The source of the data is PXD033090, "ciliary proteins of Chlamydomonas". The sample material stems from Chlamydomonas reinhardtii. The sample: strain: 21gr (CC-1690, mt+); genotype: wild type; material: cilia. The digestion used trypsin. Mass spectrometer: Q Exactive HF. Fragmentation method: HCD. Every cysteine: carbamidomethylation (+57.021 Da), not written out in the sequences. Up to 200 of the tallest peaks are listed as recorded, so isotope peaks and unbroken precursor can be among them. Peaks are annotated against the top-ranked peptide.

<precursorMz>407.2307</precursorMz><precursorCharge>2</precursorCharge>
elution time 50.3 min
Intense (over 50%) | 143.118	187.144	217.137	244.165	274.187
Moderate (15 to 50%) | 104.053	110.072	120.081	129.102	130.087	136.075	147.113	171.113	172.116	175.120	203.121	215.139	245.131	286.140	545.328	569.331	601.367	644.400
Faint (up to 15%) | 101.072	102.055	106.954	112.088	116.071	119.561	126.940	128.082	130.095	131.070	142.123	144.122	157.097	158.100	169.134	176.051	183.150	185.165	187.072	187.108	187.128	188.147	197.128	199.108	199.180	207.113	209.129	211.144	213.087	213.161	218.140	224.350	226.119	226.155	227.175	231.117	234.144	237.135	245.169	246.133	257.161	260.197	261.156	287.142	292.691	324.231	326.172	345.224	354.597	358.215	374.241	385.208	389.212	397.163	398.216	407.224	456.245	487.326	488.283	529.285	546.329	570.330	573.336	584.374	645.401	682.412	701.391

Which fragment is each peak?
147.113 [y1], 244.165 [y2], 456.245 [y4], 569.331 [y5], 682.412 [y6], 245.131 [b2], 358.215 [b3], 129.102 [y1-H2O], 130.087 [y1-NH3], 226.155 [y2-H2O], 217.137 [a2], 326.172 [int. LPD], 104.053 [imm(M)], 218.140 [a2 isotope], 245.169 [y2 isotope], 246.133 [b2 isotope], 570.330 [y5 isotope]

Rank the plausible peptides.
MLLPDPK, confident, 98%

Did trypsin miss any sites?
The peptide contains none.

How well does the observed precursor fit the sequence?
m/z (calc) = 407.2306; error = +0.3 ppm.